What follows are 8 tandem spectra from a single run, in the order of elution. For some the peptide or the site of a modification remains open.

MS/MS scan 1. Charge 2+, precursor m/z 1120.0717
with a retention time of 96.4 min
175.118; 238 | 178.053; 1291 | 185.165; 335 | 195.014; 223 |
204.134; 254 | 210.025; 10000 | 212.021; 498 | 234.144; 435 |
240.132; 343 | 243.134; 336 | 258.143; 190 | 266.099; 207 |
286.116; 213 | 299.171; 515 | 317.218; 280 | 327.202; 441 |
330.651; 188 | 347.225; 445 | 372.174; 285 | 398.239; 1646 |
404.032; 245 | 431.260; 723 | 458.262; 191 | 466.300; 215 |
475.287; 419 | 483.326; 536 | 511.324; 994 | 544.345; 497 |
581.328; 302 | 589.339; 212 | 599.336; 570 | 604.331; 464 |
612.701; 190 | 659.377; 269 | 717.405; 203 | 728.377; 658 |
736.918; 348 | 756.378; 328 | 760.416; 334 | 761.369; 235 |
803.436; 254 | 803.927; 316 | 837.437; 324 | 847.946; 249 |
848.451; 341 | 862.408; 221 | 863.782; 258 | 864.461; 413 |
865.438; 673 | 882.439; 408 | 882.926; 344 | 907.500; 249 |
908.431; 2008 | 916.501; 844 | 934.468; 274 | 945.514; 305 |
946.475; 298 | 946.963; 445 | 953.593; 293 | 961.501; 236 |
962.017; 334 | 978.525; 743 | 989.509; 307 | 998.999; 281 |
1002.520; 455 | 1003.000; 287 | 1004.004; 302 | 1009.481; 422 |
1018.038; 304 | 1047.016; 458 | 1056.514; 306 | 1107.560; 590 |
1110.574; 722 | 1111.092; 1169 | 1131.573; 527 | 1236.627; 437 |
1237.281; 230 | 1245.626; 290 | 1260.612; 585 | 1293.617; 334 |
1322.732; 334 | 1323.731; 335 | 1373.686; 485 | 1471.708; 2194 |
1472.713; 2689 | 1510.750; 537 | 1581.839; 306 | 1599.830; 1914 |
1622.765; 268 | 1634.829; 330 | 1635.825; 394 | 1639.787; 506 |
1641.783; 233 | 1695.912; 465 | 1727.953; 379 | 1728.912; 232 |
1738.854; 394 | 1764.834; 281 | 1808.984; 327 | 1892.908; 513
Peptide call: LEEKVEHLEEGPMIEQLSK as its M+1 isotope
P(correct): 99%
Calculated mass: 2237.1249 Da | Stretches of unproven order: L1-E2, S18-K19
Peaks accounted for: {"234.144": "y(2)", "347.225": "y(3)", "475.287": "y(4)", "604.331": "y(5)", "717.405": "y(6)", "848.451": "y(7)", "945.514": "y(8)", "1002.520": "y(9)", "1131.573": "y(10)", "1260.612": "y(11)", "1373.686": "y(12)", "1510.750": "y(13)", "1639.787": "y(14)", "1738.854": "y(15)", "243.134": "b(2)", "372.174": "b(3)", "599.336": "b(5)", "728.377": "b(6)", "865.438": "b(7)", "978.525": "b(8)", "1107.560": "b(9)", "1236.627": "b(10)", "1293.617": "b(11)", "761.369": "b(13)^2", "1634.829": "b(14)", "882.439": "b(15)^2", "946.475": "b(16)^2", "1003.000": "b(17)^2", "458.262": "y(4)-17", "1622.765": "y(14)-17", "989.509": "y(17)-18^2", "581.328": "b(5)-18", "961.501": "b(8)-17", "1110.574": "p-18^2", "1635.825": "b(14) M+1"}

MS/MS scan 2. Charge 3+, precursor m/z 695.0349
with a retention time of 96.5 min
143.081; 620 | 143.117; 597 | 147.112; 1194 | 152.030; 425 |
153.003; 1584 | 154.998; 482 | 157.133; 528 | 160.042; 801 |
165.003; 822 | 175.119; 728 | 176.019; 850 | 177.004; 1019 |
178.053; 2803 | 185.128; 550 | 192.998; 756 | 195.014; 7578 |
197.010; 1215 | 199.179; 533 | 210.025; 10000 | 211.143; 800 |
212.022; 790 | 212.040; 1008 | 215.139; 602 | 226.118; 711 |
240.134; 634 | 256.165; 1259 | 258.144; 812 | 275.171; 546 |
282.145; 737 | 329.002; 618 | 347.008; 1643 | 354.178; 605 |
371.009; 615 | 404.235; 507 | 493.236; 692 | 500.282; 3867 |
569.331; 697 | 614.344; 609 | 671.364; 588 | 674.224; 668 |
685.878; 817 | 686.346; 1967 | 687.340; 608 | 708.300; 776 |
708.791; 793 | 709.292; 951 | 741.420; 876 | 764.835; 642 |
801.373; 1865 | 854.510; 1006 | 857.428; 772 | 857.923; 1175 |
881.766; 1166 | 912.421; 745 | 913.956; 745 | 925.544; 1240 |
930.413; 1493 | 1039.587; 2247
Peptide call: AALLSRELAGGLEDGEPQQK as its M+1 isotope
P(correct): 99%
Calculated mass: 2081.0753 Da | Stretches of unproven order: S5-E7, G15-E16, P17-Q18
Peaks accounted for: {"147.112": "y(1)", "275.171": "y(2)", "500.282": "y(4)", "686.346": "y(6)", "801.373": "y(7)", "930.413": "y(8)", "857.428": "y(16)^2", "913.956": "y(17)^2", "143.081": "b(2)", "256.165": "b(3)", "741.420": "b(7)", "854.510": "b(8)", "925.544": "b(9)", "1039.587": "b(11)", "258.144": "y(2)-17", "354.178": "internal PQQ", "857.923": "y(16)^2 M+1"}

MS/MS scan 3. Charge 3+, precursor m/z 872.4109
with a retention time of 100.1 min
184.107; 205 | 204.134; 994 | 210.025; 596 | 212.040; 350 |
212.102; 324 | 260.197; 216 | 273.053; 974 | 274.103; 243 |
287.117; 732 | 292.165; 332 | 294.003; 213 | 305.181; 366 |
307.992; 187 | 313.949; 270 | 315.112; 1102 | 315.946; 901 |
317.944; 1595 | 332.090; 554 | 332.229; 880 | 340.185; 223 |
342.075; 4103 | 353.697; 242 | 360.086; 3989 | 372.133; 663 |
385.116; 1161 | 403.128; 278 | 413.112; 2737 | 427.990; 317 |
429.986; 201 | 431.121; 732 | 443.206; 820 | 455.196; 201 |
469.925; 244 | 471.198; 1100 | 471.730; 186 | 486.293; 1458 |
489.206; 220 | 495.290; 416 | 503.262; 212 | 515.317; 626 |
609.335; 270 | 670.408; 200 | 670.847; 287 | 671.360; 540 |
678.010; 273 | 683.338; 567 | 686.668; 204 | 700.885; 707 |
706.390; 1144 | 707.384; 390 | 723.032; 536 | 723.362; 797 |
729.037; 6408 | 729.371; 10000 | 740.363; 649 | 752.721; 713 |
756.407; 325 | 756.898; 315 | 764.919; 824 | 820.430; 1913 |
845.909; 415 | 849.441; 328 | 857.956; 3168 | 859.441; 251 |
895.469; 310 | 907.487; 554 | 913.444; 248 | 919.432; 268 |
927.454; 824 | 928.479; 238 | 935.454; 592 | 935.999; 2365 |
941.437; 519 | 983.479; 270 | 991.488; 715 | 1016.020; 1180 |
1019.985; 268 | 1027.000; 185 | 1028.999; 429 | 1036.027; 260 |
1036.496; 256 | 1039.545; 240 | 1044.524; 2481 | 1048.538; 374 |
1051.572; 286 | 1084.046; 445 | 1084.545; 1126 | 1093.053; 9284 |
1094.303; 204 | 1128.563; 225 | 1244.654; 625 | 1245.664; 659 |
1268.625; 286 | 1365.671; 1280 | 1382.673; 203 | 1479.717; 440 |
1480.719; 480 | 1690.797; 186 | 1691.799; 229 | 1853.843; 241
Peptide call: unknown

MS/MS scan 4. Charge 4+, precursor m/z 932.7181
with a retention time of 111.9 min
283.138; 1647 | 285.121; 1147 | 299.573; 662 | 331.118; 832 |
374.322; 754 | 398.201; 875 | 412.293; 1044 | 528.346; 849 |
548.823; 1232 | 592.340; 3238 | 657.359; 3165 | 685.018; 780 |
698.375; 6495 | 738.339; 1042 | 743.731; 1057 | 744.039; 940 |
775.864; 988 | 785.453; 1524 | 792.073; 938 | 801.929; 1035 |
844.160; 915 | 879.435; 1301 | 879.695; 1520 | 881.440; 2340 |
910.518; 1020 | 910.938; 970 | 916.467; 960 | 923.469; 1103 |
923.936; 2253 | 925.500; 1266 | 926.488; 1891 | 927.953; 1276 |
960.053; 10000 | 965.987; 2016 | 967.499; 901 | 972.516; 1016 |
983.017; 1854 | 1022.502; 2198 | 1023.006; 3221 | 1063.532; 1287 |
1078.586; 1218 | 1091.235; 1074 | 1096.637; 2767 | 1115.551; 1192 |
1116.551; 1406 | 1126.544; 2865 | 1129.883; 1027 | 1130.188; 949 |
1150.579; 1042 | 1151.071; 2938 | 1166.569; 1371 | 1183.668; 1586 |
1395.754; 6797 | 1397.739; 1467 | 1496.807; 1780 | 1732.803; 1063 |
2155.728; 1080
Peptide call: LVKAFQYVETHGEVC[Carbamidomethyl]PANWTPDSPTIKPSPAASK as its M+2 isotope
P(correct): 50%
Close rivals: LVKAFQYVETHGEVC[Carbamidomethyl]PAN[Deamidated]WTPDSPTIKPSPAASK as its M+1 isotope, 30%; LVKAFQ[Deamidated]YVETHGEVC[Carbamidomethyl]PANWTPDSPTIKPSPAASK as its M+1 isotope, 5%
Peaks accounted for for the first candidate: {"657.359": "y(7)", "785.453": "y(8)", "1096.637": "y(11)", "548.823": "y(11)^2", "1183.668": "y(12)", "592.340": "y(12)^2", "1395.754": "y(14)", "698.375": "y(14)^2", "1496.807": "y(15)", "983.017": "y(19)^2", "412.293": "b(4)", "1078.586": "b(9)", "881.440": "b(15)^2", "1022.502": "b(18)^2", "1115.551": "b(19)^2", "744.039": "b(19)^3", "927.953": "p-17^4", "1023.006": "b(18)^2 M+1"}

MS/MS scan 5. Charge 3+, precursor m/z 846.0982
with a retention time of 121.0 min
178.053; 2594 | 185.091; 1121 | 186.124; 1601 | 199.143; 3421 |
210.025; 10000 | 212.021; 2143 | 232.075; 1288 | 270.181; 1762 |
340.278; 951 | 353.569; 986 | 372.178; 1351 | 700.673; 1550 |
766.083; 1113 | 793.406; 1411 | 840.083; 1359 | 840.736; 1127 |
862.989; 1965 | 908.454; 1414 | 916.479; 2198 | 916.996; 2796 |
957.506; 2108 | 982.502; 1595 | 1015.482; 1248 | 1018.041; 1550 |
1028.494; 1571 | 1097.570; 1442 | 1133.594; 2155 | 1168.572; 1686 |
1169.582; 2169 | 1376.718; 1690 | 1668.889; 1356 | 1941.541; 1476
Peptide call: VVAAC[Carbamidomethyl]AMPVMKGWNILTNSEKSK as its M+2 isotope
P(correct): 85%
Close rivals: anything else, 15%
Calculated mass: 2533.2855 Da | Stretches of unproven order: A4-M7, P8-K11, G12-W13, N14-L16, T17-K23
Peaks accounted for: {"793.406": "y(7)", "1133.594": "y(10)", "1376.718": "y(12)", "916.479": "y(16)^2", "1168.572": "y(21)^2", "199.143": "b(2)", "270.181": "b(3)"}

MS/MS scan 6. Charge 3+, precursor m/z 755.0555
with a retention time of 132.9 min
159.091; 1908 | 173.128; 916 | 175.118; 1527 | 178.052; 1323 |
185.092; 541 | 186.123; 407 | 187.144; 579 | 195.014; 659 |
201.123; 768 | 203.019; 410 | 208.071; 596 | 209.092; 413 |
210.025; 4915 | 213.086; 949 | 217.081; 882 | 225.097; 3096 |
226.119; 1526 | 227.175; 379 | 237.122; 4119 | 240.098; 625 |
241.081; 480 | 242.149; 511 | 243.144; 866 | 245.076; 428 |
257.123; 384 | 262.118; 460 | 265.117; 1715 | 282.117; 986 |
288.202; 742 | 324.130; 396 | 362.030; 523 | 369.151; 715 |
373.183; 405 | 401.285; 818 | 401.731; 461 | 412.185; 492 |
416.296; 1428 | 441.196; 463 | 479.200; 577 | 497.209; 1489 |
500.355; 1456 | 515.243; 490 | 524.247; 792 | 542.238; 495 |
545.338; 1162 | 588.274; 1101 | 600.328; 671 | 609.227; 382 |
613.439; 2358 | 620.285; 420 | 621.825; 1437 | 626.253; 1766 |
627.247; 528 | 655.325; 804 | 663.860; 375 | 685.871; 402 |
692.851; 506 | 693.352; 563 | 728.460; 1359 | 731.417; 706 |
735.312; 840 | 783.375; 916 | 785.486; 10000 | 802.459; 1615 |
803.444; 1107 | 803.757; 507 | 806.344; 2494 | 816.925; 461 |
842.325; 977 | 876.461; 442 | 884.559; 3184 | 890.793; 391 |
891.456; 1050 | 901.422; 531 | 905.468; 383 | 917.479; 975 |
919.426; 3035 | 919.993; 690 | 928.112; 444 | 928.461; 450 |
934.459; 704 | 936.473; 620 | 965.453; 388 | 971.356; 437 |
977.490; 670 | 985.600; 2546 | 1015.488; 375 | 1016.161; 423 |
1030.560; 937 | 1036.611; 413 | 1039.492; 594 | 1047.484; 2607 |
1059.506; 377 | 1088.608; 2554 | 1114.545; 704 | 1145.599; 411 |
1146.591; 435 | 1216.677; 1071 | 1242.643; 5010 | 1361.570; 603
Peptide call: TYFAHDALQQCTVGDIVLLR
P(correct): 99%
Calculated mass: 2262.1467 Da | Precursor error: -0.9 ppm | Stretches of unproven order: T1-Y2, A4-H5
Peaks accounted for: {"175.118": "y(1)", "288.202": "y(2)", "401.285": "y(3)", "500.355": "y(4)", "613.439": "y(5)", "728.460": "y(6)", "785.486": "y(7)", "884.559": "y(8)", "985.600": "y(9)", "1088.608": "y(10)", "1216.677": "y(11)", "265.117": "b(2)", "412.185": "b(3)", "620.285": "b(5)", "735.312": "b(6)", "806.344": "b(7)", "919.426": "b(8)", "1047.484": "b(9)", "524.247": "b(9)^2", "588.274": "b(10)^2", "600.328": "y(11)-17^2", "663.860": "y(12)-18^2", "917.479": "y(17)-18^2", "901.422": "b(8)-18", "515.243": "b(9)-18^2", "237.122": "a(2)", "173.128": "internal TV-28", "201.123": "internal TV", "227.175": "internal LL", "242.149": "internal LQ", "257.123": "internal QQ", "324.130": "internal AHD"}

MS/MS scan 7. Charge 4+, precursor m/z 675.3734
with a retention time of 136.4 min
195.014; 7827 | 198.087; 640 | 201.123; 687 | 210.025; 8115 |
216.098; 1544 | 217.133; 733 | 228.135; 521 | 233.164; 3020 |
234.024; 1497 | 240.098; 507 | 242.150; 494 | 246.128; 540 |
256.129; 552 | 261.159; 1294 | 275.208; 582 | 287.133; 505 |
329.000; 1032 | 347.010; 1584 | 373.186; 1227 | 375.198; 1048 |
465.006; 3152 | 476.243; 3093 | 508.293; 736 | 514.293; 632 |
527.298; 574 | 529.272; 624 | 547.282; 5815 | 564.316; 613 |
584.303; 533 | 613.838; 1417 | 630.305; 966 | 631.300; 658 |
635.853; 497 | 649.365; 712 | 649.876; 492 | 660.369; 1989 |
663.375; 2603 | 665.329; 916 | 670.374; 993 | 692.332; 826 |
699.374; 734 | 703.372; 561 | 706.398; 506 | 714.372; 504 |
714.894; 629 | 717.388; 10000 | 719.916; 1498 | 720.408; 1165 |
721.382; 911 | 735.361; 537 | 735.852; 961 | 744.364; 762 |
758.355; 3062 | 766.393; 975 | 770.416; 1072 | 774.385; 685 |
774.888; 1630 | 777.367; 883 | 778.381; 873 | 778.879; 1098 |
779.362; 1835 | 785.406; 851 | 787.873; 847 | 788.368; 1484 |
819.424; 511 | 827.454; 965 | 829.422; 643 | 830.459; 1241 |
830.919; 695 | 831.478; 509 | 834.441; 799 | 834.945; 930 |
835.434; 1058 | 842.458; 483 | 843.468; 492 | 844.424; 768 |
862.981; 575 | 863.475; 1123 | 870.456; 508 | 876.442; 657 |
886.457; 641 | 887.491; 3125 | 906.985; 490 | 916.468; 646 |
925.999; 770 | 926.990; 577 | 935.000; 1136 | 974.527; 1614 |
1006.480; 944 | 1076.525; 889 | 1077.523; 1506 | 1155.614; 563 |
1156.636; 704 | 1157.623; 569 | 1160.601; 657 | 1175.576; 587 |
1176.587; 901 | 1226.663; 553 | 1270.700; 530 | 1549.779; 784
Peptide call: [Acetyl]-AAAC[Carbamidomethyl]RSVKGLVAVITGGASGLGLATAER
P(correct): 80%
Close rivals: anything else, 20%
Peaks accounted for: {"375.198": "y(3)", "476.243": "y(4)", "547.282": "y(5)", "660.369": "y(6)", "717.388": "y(7)", "830.459": "y(8)", "887.491": "y(9)", "974.527": "y(10)", "256.129": "b(3)", "758.355": "b(7)", "886.457": "b(8)", "1155.614": "b(11)", "1226.663": "b(12)", "613.838": "b(12)^2", "663.375": "b(13)^2", "719.916": "b(14)^2", "827.454": "b(17)^2", "862.981": "b(18)^2", "935.000": "b(20)^2", "287.133": "y(2)-17", "529.272": "y(5)-18", "699.374": "y(7)-18", "870.456": "y(9)-17", "925.999": "b(20)-18^2", "228.135": "a(3)", "198.087": "internal TGG-18", "216.098": "internal TGG", "242.150": "internal GLA"}

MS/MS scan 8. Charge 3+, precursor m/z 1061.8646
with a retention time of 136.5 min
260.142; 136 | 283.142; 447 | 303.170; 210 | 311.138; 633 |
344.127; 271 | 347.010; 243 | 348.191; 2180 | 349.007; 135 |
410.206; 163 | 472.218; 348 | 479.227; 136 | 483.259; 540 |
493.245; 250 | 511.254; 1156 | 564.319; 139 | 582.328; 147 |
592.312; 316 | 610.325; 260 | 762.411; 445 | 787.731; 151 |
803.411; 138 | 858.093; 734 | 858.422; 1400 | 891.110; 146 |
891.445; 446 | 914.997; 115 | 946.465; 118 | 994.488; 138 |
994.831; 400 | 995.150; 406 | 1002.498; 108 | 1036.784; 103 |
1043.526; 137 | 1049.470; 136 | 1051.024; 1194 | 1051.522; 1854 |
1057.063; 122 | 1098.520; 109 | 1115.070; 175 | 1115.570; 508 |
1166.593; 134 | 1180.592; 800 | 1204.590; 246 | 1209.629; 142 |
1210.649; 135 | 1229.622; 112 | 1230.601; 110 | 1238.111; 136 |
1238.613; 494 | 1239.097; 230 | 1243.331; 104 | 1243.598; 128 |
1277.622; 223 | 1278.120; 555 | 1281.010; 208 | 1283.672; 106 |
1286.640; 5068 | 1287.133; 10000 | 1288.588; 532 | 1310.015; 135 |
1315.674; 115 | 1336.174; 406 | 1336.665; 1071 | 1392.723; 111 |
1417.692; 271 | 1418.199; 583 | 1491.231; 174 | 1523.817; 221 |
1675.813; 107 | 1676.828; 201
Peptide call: SIFYVPDMKPSMFDVSRELGSSVALYSR as its M+2 isotope
P(correct): 90%
Calculated mass: 3180.5624 Da | Stretches of unproven order: S1-I2, S11-D14, V15-V23, A24-R28
Peaks accounted for: {"1523.817": "y(14)", "762.411": "y(14)^2", "1002.498": "y(18)^2", "1051.024": "y(19)^2", "1115.070": "y(20)^2", "1180.592": "y(21)^2", "1238.111": "y(22)^2", "1286.640": "y(23)^2", "1336.174": "y(24)^2", "1417.692": "y(25)^2", "1491.231": "y(26)^2", "994.488": "y(26)^3", "348.191": "b(3)", "511.254": "b(4)", "610.325": "b(5)", "1287.133": "b(23)^2", "1277.622": "y(23)-18^2", "493.245": "b(4)-18", "592.312": "b(5)-18", "1278.120": "b(23)-18^2", "483.259": "a(4)", "582.328": "a(5)", "260.142": "internal MK", "283.142": "internal FY-28", "311.138": "internal FY", "344.127": "internal PDM", "410.206": "internal FYV", "994.831": "y(26)^3 M+1", "1051.522": "y(19)^2 M+1", "1115.570": "y(20)^2 M+1", "1238.613": "y(22)^2 M+1", "1336.665": "y(24)^2 M+1", "1418.199": "y(25)^2 M+1"}

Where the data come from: Species in the dataset: Homo sapiens and Mus musculus. For digestion, trypsin was used. Analysis was carried out on Q Exactive.